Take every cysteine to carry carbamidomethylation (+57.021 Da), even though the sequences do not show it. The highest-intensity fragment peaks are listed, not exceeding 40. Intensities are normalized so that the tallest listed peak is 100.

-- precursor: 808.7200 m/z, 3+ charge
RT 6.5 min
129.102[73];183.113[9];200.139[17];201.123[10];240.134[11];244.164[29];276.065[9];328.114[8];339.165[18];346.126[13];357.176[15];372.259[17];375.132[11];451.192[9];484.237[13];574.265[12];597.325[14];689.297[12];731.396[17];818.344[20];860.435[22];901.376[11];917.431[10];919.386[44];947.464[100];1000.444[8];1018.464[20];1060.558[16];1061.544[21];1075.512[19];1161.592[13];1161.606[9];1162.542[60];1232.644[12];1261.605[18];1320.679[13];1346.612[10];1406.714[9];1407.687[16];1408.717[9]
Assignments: y2 (244.16), y3 (372.26), y6 (731.40), y7 (860.44), y8 (947.46), y9 (1060.56), y10 (1161.61), y11 (1232.64), y13 (1406.71), b2 (200.14), b5 (574.27), b6 (689.30), b7 (818.34), b8 (919.39), b9 (1018.46), y1-H2O (129.10), y17-NH3^2+ (917.43), b2-NH3 (183.11), b8-H2O (901.38), b8-H2O^2+ (451.19), b9-H2O (1000.44), b13-H2O (1346.61), int TV (201.12), int CD (276.07), int DET-H2O (328.11), int DET (346.13), int CDV (375.13)
Assignment: AKCDVDETVSSATLSEETEKPK (firm)
Mods: only the fixed ones
Molecular formula: C99H166N26O42S
Mass error: +0.3 ppm
Intensity explained: 69%
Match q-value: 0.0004
Neutral mass: 2423.138 Da
Stretches of unproven order: A1-K2, C3-V5, E17-E19, P21-K22

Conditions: Proteolysis: trypsin. Tandem mass spectra were obtained on Orbitrap Fusion Lumos.